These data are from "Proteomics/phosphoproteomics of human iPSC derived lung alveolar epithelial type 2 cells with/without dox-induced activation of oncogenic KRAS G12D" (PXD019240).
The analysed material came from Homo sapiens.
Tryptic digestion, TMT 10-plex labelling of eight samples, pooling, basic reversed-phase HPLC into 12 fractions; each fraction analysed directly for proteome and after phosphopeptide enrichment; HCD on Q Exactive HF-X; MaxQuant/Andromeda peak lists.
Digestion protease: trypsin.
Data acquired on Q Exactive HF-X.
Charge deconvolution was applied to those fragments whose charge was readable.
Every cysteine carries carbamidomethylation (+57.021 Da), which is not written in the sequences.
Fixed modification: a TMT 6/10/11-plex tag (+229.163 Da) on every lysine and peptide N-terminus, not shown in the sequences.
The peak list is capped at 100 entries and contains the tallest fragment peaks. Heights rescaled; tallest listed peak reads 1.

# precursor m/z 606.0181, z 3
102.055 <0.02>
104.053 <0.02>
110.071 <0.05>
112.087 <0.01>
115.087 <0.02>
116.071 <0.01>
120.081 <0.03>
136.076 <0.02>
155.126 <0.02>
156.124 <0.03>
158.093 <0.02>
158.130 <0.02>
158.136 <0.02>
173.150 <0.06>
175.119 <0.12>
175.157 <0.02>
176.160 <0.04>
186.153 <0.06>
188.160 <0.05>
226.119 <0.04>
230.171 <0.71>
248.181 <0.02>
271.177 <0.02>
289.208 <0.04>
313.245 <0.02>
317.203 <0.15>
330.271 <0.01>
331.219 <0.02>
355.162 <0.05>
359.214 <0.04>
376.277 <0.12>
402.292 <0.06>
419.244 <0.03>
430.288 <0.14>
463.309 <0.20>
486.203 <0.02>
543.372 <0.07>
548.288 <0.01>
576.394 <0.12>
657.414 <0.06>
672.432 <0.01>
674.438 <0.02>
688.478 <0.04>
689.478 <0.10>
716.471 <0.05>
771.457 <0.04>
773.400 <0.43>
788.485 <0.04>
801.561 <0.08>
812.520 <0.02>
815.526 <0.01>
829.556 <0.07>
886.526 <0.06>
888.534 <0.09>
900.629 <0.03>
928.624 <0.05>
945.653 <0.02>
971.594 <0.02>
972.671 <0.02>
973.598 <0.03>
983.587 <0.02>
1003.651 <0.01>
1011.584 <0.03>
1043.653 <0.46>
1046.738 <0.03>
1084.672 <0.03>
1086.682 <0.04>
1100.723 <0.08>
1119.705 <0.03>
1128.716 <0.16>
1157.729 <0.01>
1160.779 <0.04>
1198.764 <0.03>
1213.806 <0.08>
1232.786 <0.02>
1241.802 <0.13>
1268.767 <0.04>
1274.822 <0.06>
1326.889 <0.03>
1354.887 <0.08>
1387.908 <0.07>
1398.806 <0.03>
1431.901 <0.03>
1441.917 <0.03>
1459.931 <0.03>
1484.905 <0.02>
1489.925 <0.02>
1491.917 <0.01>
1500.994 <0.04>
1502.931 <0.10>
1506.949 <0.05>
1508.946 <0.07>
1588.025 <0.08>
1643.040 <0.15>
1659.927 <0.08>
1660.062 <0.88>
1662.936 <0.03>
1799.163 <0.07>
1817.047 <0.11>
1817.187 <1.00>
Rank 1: EKLVDPQEMLR, probability 99%
Calculated mass: 1815.0330 Da
Error: -0.3 ppm
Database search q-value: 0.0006
From protein: NADPH:adrenodoxin oxidoreductase, mitochondrial (FDXR, P22570)
Protein positions: 477-487
Protein's organism: Homo sapiens
Observed mass: 1815.032 Da
Residues whose order the peaks leave open: P6-Q7, M9-L10
Annotation: immonium E = 102.055, immonium M = 104.053, immonium R-17 = 112.087, y(1)-17 = 158.093, y(1) = 175.119, cleaved tag = 230.171, y(2)-17 = 271.177, a(1) = 331.219, b(1) = 359.214, y(3) = 419.244, y(4) = 548.288, a(2) = 688.478, b(2) = 716.471, y(6) = 773.400, a(3) = 801.561, b(3) = 829.556, a(4) = 900.629, b(4) = 928.624, b(5) = 1043.653, b(7) = 1268.767